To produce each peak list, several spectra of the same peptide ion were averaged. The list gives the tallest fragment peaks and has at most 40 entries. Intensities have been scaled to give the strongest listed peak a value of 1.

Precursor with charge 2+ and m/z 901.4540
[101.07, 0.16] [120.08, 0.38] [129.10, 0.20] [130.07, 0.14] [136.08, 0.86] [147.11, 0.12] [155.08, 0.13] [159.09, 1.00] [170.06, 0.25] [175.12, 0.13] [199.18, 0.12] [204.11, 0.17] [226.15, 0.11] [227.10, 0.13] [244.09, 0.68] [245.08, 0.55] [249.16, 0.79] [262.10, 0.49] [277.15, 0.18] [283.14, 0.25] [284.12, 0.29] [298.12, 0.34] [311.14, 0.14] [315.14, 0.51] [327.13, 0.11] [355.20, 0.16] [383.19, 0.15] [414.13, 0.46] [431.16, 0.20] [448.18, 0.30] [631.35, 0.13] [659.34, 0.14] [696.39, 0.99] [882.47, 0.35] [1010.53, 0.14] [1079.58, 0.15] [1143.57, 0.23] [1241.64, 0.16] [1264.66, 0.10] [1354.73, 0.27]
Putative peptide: YIGPEVPKEDLIWQD
Reliability: probable
Formula: C84H124N18O26
Calculated mass: 1800.8934 Da
Protein: Catalase-peroxidase (katG, P13029)
Location: 422-436
Protein's organism: Escherichia coli
Order not shown by the fragments: Y1-I2, G3-V6, P7-L11, Q14-D15
Labelled peaks: immonium Q at 101.07, immonium Y at 136.08, GP internal at 155.08, immonium W at 159.09, PK internal at 226.15, PE internal at 227.10, y2-H2O at 244.09, y2-NH3 at 245.08, a2 at 249.16, y2 at 262.10, b2 at 277.15, GPE internal at 284.12, WQ internal at 315.14, PKE internal at 355.20, GPEV internal at 383.19, y3-NH3 at 431.16, y3 at 448.18, a6 at 631.35, b6 at 659.34, PKEDLI internal at 696.39, y9 at 1143.57, b11 at 1241.64, b12 at 1354.73

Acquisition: The sample comes from Escherichia coli. Fragmented using HCD.